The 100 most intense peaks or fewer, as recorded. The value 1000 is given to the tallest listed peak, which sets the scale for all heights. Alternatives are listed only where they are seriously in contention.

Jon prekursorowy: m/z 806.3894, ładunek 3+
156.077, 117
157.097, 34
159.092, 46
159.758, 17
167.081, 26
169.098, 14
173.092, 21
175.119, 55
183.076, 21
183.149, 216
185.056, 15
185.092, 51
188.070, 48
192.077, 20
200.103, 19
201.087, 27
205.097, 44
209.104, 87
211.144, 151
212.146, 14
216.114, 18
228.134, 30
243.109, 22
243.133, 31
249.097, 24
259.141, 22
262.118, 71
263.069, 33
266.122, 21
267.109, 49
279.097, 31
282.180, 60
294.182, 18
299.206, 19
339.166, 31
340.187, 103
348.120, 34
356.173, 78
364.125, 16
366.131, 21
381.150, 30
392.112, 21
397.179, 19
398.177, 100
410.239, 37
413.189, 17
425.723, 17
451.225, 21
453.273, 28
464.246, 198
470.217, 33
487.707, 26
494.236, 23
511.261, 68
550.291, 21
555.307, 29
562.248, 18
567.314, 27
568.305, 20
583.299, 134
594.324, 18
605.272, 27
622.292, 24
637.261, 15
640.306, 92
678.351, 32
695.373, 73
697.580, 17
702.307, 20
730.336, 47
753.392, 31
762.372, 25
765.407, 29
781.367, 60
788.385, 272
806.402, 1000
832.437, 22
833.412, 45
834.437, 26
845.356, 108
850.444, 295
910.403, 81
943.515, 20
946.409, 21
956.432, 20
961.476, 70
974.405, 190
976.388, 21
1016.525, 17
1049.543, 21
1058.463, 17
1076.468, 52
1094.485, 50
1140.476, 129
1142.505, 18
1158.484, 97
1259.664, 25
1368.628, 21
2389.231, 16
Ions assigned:
- y1, 156.08
- y3, 398.18
- y4, 511.26
- y5, 640.31
- y6, 753.39
- y7, 850.44
- y7++, 425.72
- y9, 1049.54
- y11, 1259.66
- b2, 209.10
- b3, 356.17
- b4, 413.19
- b5, 470.22
- b6, 583.30
- b7, 730.34
- b8, 845.36
- b9, 974.41
- b9++, 487.71
- b11, 1158.48
- b13, 1368.63
- y2-NH3, 267.11
- y3-NH3, 381.15
- y4-NH3, 494.24
- y5-H2O, 622.29
- y7-H2O, 832.44
- y7-NH3, 833.41
- y8-NH3, 961.48
- b8-CH4SO, 781.37
- b9-CH4SO, 910.40
- b11-CH4SO, 1094.49
- b11-H2O, 1140.48
- a6, 555.31
- a9, 946.41
- internal-PS-CO, 157.10
- internal-PS-H2O, 167.08
- internal-PL-CO, 183.15
- internal-PS, 185.09
- internal-AQ, 200.10
- internal-FG, 205.10
- internal-PL, 211.14
- internal-LN, 228.13
- internal-NQ, 243.11
- internal-LE, 243.13
- internal-FGG, 262.12
- internal-M(ox)D, 263.07
- internal-PLA, 282.18
- internal-PLE, 340.19
- internal-M(ox)DE, 392.11
- internal-PLAQ, 410.24
- internal-PLEL, 453.27
- internal-PLELN, 567.31
- internal-PSPLAQ, 594.32
- internal-PLELNQ, 695.37
- internal-PL isotope, 212.15
Best candidate: AHFGGIM(ox)DEPSPLAQPLELNQH 99%
Molecular formula: C106H161N29O34S; Matched intensity: 57%; Protein's organism: Homo sapiens; Precursor neutral mass: 2416.146 Da

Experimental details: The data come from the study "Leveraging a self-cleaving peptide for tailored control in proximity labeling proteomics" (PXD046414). Material from Homo sapiens was analysed. Conditions of this sample: material: cells; extract: streptavidin pull-down of biotinylated proteins. The peptides result from digestion with trypsin. Acquisition was done on Q Exactive HF. These are deconvoluted peaks, so an ion of higher charge, the precursor included, can appear at its 1+ m/z.